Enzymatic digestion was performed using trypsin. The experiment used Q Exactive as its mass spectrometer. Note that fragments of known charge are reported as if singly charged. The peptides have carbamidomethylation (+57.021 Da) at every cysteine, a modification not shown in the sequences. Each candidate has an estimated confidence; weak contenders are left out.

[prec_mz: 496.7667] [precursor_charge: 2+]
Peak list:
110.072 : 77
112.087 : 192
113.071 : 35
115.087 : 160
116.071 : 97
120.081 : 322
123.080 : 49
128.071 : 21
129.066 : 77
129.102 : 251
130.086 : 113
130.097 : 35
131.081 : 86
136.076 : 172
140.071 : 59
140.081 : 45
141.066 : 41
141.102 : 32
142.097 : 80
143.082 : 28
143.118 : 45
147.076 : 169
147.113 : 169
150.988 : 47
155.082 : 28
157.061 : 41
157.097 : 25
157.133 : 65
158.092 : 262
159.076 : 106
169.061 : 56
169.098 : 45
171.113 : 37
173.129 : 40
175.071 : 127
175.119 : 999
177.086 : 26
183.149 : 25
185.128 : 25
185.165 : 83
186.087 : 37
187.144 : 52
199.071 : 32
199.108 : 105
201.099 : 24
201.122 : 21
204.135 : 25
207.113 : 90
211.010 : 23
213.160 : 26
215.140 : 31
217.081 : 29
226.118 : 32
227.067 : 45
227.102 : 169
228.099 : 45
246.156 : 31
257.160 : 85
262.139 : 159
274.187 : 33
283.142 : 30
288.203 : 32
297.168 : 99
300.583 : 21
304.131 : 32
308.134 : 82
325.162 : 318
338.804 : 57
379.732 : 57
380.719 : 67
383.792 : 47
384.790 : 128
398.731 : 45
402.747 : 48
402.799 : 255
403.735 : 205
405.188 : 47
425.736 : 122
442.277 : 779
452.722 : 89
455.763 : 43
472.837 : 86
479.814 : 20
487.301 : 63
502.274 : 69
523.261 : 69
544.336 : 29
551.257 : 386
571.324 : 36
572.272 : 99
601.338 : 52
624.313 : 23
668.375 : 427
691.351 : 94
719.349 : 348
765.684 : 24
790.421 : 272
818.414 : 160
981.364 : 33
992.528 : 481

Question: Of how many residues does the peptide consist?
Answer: It has 9 residues.

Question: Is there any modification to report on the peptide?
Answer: Yes, this peptide carries cyclisation to pyroglutamate on the N-terminus.

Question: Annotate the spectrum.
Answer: 112.087 = imm. R-NH3, 141.066 = a(2), 141.102 = internal PA-CO, 143.118 = internal AV-CO, 158.092 = y(1)-NH3, 169.061 = b(2), 169.098 = internal PA, 171.113 = internal AV, 175.119 = y(1), 199.108 = internal PE-CO, 227.102 = internal PE, 257.160 = y(2)-NH3, 274.187 = y(2), 297.168 = a(3), 308.134 = b(3)-NH3, 325.162 = b(3), 403.735 = y(7)-H2O^2, 405.188 = b(4)-NH3, 442.277 = y(4), 523.261 = a(5), 551.257 = b(5), 571.324 = y(5), 668.375 = y(6), 691.351 = a(7), 719.349 = b(7), 790.421 = a(8), 818.414 = b(8), 992.528 = precursor

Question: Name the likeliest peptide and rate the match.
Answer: (-17.03)-QGRPEPAVR (confident)